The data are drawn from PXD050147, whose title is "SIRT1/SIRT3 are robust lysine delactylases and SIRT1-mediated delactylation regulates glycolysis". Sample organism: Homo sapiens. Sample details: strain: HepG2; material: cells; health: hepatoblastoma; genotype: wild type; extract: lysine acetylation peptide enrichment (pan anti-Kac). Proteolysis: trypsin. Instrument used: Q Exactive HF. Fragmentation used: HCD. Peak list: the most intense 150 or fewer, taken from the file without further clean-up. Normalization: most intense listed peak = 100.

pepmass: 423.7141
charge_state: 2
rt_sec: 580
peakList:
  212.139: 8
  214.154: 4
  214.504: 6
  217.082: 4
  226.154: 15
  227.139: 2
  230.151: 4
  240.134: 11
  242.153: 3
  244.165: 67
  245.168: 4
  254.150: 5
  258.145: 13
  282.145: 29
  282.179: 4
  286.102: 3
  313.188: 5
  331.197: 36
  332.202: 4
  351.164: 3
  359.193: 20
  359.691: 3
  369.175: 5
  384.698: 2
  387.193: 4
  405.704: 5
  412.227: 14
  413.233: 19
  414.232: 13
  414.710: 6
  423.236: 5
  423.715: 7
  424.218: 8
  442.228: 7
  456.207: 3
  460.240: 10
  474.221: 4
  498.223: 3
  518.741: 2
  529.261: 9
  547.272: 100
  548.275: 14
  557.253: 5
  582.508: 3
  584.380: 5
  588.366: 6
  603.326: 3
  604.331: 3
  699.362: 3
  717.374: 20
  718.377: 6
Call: (ac)-SK(ac)SESPK
Conf.: firm
Modified residues: acetylation on the N-terminus and acetylation on K2
Molecular formula: C35H59N9O15
Mass error: +0.7 ppm
Matched intensity: 77%
Backbone bonds with an ion: 5 of 6
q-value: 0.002
Measured neutral mass: 845.414 Da
Residues the ladder does not order: P6-K7
Interpreted peaks: 244.165: y2, 331.197: y3, 460.240: y4, 547.272: y5, 717.374: y6, 359.193: y6++, 226.154: y2-H2O, 227.139: y2-NH3, 313.188: y3-H2O, 442.228: y4-H2O, 529.261: y5-H2O, 699.362: y6-H2O, 282.145: b2-H2O, 369.175: b3-H2O, 498.223: b4-H2O, 414.710: p-H2O++, 423.715: p++, 217.082: internal SE, 230.151: internal K(ac)S-CO, 240.134: internal K(ac)S-H2O, 258.145: internal K(ac)S, 474.221: internal K(ac)SES, 245.168: y2 isotope, 332.202: y3 isotope, 359.691: y6++ isotope, 424.218: p++ isotope, 548.275: y5 isotope, 718.377: y6 isotope